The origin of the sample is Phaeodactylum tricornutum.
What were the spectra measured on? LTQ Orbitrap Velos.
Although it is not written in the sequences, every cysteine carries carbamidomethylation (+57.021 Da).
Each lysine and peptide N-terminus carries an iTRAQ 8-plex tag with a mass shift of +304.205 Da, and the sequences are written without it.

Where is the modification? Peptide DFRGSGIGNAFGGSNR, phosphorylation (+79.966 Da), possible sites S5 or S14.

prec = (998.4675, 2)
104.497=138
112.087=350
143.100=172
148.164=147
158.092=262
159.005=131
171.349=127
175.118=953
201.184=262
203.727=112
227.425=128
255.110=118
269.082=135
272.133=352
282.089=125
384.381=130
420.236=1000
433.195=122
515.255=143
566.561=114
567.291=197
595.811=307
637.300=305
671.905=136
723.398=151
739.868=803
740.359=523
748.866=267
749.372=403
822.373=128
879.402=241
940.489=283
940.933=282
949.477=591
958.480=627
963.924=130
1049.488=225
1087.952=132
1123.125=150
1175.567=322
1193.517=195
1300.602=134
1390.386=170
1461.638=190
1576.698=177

ion(s): y6 at 637.300, y9 at 879.402 and y11 at 1049.488 | fits: S5 | does not fit: S14. The peptide is DFRGS(ph)GIGNAFGGSNR, with the modification on S5.

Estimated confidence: 0.99
Fragment matches: Imm-R-NH3 112.087; y1-NH3 158.092; y1 175.118; y2-NH3 272.133; b1 420.236; y4 433.195; b2 567.291; b9-H3PO4++ 595.811; y6 637.300; b3 723.398; y15-H3PO4++ 739.868; y15-H3PO4++ iso1 740.359; y8 822.373; y9 879.402; parent-H3PO4++ 949.477; y11 1049.488; y13-H3PO4 1175.567; y15 1576.698